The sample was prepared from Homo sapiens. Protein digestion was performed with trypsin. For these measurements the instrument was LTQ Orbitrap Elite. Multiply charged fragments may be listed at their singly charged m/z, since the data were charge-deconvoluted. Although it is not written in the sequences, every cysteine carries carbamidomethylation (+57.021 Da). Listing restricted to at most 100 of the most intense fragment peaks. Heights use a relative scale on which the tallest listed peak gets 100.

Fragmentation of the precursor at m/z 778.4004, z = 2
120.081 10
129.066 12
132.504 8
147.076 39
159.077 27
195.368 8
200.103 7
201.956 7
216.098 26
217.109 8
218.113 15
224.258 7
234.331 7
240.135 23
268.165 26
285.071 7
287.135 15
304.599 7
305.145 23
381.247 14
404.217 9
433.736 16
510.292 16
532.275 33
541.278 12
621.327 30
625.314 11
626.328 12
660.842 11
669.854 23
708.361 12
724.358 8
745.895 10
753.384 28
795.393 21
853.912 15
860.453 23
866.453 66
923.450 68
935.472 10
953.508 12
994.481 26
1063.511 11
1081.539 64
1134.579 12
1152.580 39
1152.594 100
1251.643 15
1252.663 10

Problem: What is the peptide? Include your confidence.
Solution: GPLLEDGALSQAVSAGA (prob. 99%)

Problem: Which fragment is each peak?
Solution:
1152.594: b12
866.453: b9
1081.539: b11
147.076: y2
753.384: b8
159.077: internal SA
216.098: internal SQ
268.165: b3
305.145: y4
510.292: b5
218.113: y3
1251.643: b13
287.135: y4-H2O
381.247: b4
953.508: b10
129.066: y2-H2O
1134.579: b12-H2O
625.314: b6
935.472: b10-H2O
404.217: y5
200.103: y3-H2O

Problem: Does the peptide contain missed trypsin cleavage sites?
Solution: Count: 0.

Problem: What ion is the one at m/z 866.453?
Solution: That's b9 at m/z 866.453, in other words the first 9 residues (GPLLEDGAL), charge 1+.

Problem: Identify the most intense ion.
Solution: The signal at m/z 1152.594 is annotated b12: the first 12 residues (GPLLEDGALSQA), charge 1+.

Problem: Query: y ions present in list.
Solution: y2, y3, y4 and y5.